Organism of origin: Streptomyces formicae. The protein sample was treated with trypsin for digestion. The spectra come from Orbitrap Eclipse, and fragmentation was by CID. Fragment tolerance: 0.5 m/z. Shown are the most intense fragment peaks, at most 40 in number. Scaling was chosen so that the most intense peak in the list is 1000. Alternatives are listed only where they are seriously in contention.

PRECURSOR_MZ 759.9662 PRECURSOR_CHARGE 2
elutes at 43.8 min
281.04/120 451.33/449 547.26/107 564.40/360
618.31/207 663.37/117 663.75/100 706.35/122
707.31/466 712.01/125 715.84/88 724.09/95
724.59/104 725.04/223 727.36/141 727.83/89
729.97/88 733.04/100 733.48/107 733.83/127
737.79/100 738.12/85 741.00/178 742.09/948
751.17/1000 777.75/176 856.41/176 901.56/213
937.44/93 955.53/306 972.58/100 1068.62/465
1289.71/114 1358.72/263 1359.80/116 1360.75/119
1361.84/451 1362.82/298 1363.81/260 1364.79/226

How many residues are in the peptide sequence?
Number of residues: 8.

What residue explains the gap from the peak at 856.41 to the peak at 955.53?
Observed difference: 99.12. Matching residue: valine (V). Residue mass: 99.07.

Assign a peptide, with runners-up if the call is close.
[+304.2071]-NQAHTVIK[+304.2071] (99%)

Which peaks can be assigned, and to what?
451.33 is y(1), 564.40 is y(2), 663.37 is y(3), 901.56 is y(5), 972.58 is y(6), 547.26 is b(2), 618.31 is b(3), 856.41 is b(5), 955.53 is b(6), 1068.62 is b(7), 937.44 is b(6)-H2O, 727.36 is a(4), 751.17 is parent-H2O²⁺

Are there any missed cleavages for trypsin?
Missed cleavages: none.

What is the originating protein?
Translation initiation factor IF-3 (infC, A0ABY3WPP9), residues 107 to 114.